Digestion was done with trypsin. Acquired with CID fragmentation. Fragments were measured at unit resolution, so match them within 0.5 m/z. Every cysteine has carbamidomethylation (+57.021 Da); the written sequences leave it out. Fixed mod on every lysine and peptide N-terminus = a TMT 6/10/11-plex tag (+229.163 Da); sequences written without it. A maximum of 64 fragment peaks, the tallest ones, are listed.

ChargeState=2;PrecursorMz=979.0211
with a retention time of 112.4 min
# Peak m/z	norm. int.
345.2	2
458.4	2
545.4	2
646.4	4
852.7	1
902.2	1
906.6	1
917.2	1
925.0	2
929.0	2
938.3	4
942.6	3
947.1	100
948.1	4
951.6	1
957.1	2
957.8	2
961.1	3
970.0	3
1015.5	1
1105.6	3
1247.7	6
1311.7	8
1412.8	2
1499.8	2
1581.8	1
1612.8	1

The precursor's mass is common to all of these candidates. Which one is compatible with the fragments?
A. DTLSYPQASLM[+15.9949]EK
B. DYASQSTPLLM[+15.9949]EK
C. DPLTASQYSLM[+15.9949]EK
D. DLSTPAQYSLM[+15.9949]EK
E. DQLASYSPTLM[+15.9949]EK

DLSTPAQYSLM[+15.9949]EK (D). Matched fragment ions of the b and y series: 8 for A, 4 for B, 7 for C, 13 for D and 3 for E.

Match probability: 0.99
Marked peaks:
y_9: 1311.7
b_4: 646.4
prec-H2O++: 970.0
b_7: 942.6
b_8: 1105.6
y_10: 1412.8
b_3: 545.4
b_2: 458.4
b_1: 345.2
b_12: 1581.8